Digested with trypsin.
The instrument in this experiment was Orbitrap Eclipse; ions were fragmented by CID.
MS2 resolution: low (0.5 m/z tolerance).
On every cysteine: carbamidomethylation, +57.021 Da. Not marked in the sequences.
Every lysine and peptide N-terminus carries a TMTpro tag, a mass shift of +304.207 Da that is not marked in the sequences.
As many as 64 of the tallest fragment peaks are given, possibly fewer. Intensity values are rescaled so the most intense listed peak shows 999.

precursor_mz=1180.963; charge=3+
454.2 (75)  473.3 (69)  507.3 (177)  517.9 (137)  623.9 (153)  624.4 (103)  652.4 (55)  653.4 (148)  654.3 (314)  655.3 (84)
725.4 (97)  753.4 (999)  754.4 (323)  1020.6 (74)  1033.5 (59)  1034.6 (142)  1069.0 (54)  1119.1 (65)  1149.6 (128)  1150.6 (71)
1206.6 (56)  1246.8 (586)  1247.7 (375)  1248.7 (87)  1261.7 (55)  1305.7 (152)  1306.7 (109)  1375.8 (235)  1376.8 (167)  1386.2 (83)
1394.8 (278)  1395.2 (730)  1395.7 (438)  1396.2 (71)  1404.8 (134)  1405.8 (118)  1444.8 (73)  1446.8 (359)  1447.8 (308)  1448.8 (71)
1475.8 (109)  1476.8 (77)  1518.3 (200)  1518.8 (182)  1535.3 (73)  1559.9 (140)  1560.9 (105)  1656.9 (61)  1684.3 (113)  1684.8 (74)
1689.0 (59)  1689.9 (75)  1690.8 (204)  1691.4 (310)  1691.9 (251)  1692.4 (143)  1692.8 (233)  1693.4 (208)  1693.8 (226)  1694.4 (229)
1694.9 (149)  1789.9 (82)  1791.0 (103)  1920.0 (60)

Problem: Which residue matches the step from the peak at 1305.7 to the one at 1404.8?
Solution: Gap of 99.1 observed, consistent with residue mass 99.1 for valine (V).

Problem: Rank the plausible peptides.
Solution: SDFVPGLEGVVAFETEIAEPDKEGGALR
Conf.: 99%

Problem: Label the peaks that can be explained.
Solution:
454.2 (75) [b6²⁺]  473.3 (69) [y5]  507.3 (177) [b2]  517.9 (137) [y7²⁺]  623.9 (153) [y9²⁺]  624.4 (103) [n/a]  652.4 (55) [n/a]  653.4 (148) [b10²⁺]  654.3 (314) [b3]  655.3 (84) [b3 13C]
725.4 (97) [a4]  753.4 (999) [b4]  754.4 (323) [b4 13C]  1020.6 (74) [b7]  1033.5 (59) [y16²⁺]  1034.6 (142) [y7]  1069.0 (54) [y17²⁺]  1119.1 (65) [n/a]  1149.6 (128) [y8 or b8]  1150.6 (71) [n/a]
1206.6 (56) [b9]  1246.8 (586) [y9]  1247.7 (375) [y9 13C]  1248.7 (87) [n/a]  1261.7 (55) [n/a]  1305.7 (152) [b10]  1306.7 (109) [b10 13C]  1375.8 (235) [y10]  1376.8 (167) [y10 13C]  1386.2 (83) [n/a]
1394.8 (278) [n/a]  1395.2 (730) [y24²⁺]  1395.7 (438) [n/a]  1396.2 (71) [n/a]  1404.8 (134) [b11]  1405.8 (118) [b11 13C]  1444.8 (73) [y25²⁺]  1446.8 (359) [y11]  1447.8 (308) [y11 13C]  1448.8 (71) [n/a]
1475.8 (109) [b12]  1476.8 (77) [b12 13C]  1518.3 (200) [y26²⁺]  1518.8 (182) [n/a]  1535.3 (73) [n/a]  1559.9 (140) [y12]  1560.9 (105) [y12 13C]  1656.9 (61) [n/a]  1684.3 (113) [b27²⁺]  1684.8 (74) [n/a]
1689.0 (59) [y13]  1689.9 (75) [y13 13C]  1690.8 (204) [n/a]  1691.4 (310) [n/a]  1691.9 (251) [n/a]  1692.4 (143) [n/a]  1692.8 (233) [n/a]  1693.4 (208) [n/a]  1693.8 (226) [n/a]  1694.4 (229) [n/a]
1694.9 (149) [n/a]  1789.9 (82) [y14]  1791.0 (103) [y14 13C]  1920.0 (60) [n/a]